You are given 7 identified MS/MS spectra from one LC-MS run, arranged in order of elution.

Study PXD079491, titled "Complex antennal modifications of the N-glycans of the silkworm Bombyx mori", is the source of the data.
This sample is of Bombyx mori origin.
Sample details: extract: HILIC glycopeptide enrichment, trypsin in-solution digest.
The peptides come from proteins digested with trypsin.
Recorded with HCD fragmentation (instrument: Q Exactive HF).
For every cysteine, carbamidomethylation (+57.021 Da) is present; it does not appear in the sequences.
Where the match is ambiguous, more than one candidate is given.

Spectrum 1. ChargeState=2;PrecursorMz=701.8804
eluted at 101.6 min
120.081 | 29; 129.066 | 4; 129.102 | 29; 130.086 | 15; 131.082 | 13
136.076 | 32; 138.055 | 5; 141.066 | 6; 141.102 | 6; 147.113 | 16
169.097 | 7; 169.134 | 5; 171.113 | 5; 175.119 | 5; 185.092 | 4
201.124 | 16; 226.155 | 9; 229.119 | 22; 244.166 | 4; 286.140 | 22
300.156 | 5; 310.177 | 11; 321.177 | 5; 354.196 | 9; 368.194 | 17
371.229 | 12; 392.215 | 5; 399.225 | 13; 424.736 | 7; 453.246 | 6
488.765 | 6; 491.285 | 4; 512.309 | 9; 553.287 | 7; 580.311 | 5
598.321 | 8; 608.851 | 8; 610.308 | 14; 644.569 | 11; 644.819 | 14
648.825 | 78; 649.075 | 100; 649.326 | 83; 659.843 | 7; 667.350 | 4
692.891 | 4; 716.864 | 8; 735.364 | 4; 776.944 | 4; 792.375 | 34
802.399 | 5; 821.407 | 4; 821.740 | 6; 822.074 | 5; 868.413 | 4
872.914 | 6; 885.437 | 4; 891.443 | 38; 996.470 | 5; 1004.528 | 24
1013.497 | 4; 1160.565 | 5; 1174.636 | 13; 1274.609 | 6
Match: VEGLIVGEDVASSK, near certain, 99%
Fragment ions: 129.102 y1-H2O, 130.086 y1-NH3, 147.113 y1, 201.124 a2, 229.119 b2, 286.140 b3, 300.156 EGL internal, 321.177 y3, 371.229 a4, 392.215 y4, 399.225 b4, 491.285 y5, 512.309 b5, 792.375 y8, 891.443 y9, 1004.528 y10, 1174.636 y12

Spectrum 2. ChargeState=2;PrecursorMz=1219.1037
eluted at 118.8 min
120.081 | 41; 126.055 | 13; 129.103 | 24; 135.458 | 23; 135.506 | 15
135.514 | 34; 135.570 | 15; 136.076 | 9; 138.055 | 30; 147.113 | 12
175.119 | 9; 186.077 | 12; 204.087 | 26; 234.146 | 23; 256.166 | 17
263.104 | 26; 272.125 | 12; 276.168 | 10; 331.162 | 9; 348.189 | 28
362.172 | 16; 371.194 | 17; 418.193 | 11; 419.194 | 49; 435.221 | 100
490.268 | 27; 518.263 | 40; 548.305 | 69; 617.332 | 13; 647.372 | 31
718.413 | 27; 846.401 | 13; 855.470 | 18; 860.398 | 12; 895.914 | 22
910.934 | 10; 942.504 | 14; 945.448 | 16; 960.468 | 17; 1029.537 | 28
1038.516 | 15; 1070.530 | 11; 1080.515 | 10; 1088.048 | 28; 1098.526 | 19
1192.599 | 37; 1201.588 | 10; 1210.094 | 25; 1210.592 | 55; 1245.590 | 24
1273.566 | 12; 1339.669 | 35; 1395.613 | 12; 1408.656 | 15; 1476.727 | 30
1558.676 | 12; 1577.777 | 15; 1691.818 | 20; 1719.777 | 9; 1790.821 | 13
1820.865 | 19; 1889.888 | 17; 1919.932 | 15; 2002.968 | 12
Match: FDVGVVENTHFYSSHAVISNSK, near certain, 99%
Fragment ions: 120.081 imm F, 129.103 y1-H2O, 136.076 imm Y, 147.113 y1, 234.146 y2, 256.166 VGV internal, 263.104 b2, 272.125 DVG internal, 331.162 y3-NH3, 348.189 y3, 362.172 b3, 371.194 DVGV internal, 418.193 y4-NH3, 419.194 b4, 435.221 y4, 490.268 a5, 518.263 b5, 548.305 y5, 617.332 b6, 647.372 y6, 718.413 y7, 855.470 y8, 895.914 b16^2+, 910.934 y16^2+, 942.504 y9, 945.448 b17^2+, 960.468 y17^2+, 1029.537 y10, 1038.516 y19^2+, 1070.530 a10, 1080.515 b10-H2O, 1088.048 y20^2+, 1098.526 b10, 1192.599 y11, 1210.094 precursor-H2O^2+, 1210.592 precursor-NH3^2+, 1245.590 b11, 1339.669 y12, 1408.656 b12, 1476.727 y13, 1577.777 y14, 1691.818 y15, 1719.777 b15, 1790.821 b16, 1820.865 y16, 1889.888 b17, 1919.932 y17, 2002.968 b18

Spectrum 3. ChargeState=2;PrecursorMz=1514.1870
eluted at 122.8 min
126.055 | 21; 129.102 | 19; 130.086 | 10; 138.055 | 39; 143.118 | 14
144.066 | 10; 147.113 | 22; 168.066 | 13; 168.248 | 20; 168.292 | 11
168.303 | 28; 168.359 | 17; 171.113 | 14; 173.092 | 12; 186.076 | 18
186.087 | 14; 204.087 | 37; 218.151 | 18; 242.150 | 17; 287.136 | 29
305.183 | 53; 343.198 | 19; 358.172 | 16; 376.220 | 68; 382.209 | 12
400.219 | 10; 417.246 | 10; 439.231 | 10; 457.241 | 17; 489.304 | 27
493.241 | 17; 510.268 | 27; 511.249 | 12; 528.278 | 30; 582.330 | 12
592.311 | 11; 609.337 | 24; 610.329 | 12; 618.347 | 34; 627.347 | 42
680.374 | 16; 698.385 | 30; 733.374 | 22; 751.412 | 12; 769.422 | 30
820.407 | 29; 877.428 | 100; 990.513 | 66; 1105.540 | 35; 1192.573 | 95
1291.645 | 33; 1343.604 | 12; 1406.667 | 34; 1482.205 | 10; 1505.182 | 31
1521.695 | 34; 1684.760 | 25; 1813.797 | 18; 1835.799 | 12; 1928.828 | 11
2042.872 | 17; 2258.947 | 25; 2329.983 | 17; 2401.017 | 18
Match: GLATGQVAASENDEYDDVSDLGSDEIASAK, near certain, 99%
Fragment ions: 129.102 y1-H2O, 130.086 y1-NH3, 143.118 a2, 147.113 y1, 171.113 b2, 173.092 AT internal, 186.087 GQ internal, 218.151 y2, 242.150 b3, 287.136 TGQ internal, 305.183 y3, 343.198 b4, 358.172 ATGQ internal, 376.220 y4, 382.209 b5-H2O, 400.219 b5, 489.304 y5, 510.268 b6-H2O, 511.249 b6-NH3, 528.278 b6, 609.337 b7-H2O, 618.347 y6, 627.347 b7, 680.374 b8-H2O, 698.385 b8, 733.374 y7, 751.412 b9-H2O, 769.422 b9, 820.407 y8, 877.428 y9, 990.513 y10, 1105.540 y11, 1192.573 y12, 1291.645 y13, 1343.604 b14, 1406.667 y14, 1505.182 precursor-H2O^2+, 1521.695 y15, 1684.760 y16, 1813.797 y17, 1835.799 b18, 1928.828 y18, 2042.872 y19, 2258.947 y21, 2329.983 y22, 2401.017 y23

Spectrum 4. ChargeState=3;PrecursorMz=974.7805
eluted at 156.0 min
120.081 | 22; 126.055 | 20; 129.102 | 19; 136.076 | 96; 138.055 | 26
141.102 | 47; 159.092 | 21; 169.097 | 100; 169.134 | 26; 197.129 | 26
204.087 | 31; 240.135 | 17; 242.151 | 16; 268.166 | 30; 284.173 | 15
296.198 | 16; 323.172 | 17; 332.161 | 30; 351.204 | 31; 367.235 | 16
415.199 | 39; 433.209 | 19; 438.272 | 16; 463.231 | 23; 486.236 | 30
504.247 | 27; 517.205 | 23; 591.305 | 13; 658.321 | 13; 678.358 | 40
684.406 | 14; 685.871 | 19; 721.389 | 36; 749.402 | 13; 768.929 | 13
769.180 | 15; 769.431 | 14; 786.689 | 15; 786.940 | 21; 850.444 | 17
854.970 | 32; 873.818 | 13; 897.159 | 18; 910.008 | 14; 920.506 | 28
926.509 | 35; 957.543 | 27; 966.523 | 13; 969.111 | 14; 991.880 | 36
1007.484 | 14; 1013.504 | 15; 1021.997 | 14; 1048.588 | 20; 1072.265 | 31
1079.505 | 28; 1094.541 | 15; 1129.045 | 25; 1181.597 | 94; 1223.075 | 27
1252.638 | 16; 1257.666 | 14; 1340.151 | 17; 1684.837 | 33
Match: EGYQGMVDGGDNIEEANWSSVSSIIHK, very likely, 90%
Fragment ions: 129.102 y1-H2O, 136.076 imm Y, 159.092 imm W, 284.173 y2, 517.205 b5-H2O, 684.406 y6, 850.444 y15^2+, 957.543 y9, 969.111 precursor-NH3^3+, 1021.997 y19^2+, 1079.505 y20^2+, 1129.045 y21^2+, 1223.075 y23^2+, 1257.666 y11

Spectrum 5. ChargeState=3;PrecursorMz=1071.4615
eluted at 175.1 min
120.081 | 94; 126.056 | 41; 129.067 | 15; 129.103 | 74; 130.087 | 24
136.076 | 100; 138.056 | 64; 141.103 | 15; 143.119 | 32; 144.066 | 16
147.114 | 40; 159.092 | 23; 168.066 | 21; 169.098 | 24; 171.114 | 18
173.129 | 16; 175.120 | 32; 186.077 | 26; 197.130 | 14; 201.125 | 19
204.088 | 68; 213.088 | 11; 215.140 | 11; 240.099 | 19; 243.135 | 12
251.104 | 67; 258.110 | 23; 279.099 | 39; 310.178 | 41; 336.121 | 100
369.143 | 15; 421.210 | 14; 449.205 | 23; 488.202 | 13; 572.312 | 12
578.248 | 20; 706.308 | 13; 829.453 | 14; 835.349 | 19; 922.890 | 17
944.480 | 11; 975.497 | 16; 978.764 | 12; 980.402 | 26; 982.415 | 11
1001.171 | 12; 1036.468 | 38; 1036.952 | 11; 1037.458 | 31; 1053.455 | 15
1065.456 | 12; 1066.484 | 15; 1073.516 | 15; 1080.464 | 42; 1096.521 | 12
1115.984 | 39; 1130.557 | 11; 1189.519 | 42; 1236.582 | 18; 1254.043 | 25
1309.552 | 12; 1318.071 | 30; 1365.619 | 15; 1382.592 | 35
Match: DYGLEQEFASLDGDCFEYEDKEYVYK, near certain, 99%
Fragment ions: 120.081 imm F, 129.103 y1-H2O, 130.087 y1-NH3, 136.076 imm Y, 143.119 GL-CO internal, 147.114 y1, 171.114 GL internal, 173.129 SL-CO internal, 201.125 SL internal, 215.140 LE-CO internal, 240.099 EQ-H2O internal, 243.135 LE internal, 251.104 a2, 258.110 EQ internal, 279.099 b2, 310.178 y2, 336.121 b3, 421.210 a4, 449.205 b4, 572.312 y4, 578.248 b5, 706.308 b6, 829.453 y6, 835.349 b7, 922.890 y14^2+, 944.480 y7, 978.764 y24^3+, 980.402 y15^2+, 982.415 b8, 1036.952 y16^2+, 1053.455 b9, 1065.456 precursor-H2O^3+, 1073.516 y8, 1080.464 y17^2+, 1115.984 y18^2+, 1189.519 y19^2+, 1236.582 y9, 1254.043 y20^2+, 1309.552 y21-NH3^2+, 1318.071 y21^2+, 1365.619 y10, 1382.592 y22^2+

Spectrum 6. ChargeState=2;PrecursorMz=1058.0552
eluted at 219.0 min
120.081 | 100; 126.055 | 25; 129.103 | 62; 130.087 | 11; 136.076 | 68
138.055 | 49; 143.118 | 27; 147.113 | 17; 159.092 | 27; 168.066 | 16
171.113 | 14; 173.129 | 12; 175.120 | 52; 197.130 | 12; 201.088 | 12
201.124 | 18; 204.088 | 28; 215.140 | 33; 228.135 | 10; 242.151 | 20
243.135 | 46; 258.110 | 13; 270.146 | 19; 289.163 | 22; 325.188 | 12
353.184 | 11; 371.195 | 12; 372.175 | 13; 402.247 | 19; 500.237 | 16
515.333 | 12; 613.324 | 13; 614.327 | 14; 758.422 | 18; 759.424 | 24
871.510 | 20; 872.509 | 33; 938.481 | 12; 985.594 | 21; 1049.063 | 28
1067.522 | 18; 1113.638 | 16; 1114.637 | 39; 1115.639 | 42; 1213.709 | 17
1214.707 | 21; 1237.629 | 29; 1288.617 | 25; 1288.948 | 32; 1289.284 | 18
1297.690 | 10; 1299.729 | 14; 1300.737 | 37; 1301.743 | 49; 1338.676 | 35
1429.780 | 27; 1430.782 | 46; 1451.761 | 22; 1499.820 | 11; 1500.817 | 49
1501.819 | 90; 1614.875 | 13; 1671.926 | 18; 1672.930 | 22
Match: SSIVNYLTGLEFTEWSLR, very likely, 90%
Fragment ions: 120.081 imm F, 136.076 imm Y, 159.092 imm W, 175.120 y1, 270.146 b3-H2O, 938.481 y7, 1067.522 y8, 1237.629 y10, 1338.676 y11, 1451.761 y12

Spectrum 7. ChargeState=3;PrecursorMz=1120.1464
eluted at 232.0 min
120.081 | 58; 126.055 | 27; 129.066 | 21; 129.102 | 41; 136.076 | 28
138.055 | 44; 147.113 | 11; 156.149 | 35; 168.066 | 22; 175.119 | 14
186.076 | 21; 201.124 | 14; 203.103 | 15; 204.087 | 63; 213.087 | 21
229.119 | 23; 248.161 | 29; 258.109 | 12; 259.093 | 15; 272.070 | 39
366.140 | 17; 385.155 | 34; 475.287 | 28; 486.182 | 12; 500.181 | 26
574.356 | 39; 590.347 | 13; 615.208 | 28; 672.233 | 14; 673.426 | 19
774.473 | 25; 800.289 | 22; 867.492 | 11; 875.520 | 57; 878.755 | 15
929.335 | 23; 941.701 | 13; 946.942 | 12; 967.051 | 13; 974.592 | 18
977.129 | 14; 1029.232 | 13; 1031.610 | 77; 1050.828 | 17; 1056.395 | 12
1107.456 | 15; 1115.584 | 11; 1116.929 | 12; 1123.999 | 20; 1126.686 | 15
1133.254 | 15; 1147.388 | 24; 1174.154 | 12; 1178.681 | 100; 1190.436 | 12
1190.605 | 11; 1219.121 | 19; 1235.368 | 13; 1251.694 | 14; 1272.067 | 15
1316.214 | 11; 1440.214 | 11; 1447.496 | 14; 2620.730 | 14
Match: QCLDDGQEDDDDEDDGSDGVFGVTTVVNITK, very likely, 90%
Fragment ions: 120.081 imm F, 129.102 y1-H2O, 147.113 y1, 201.124 VT internal, 203.103 TT internal, 229.119 LD internal, 248.161 y2, 258.109 QE internal, 272.070 b2-NH3, 385.155 b3-NH3, 475.287 y4, 500.181 b4-NH3, 574.356 y5, 615.208 b5-NH3, 672.233 b6-NH3, 673.426 y6, 774.473 y7, 800.289 b7-NH3, 875.520 y8, 929.335 b8-NH3, 974.592 y9, 1031.610 y10, 1178.681 y11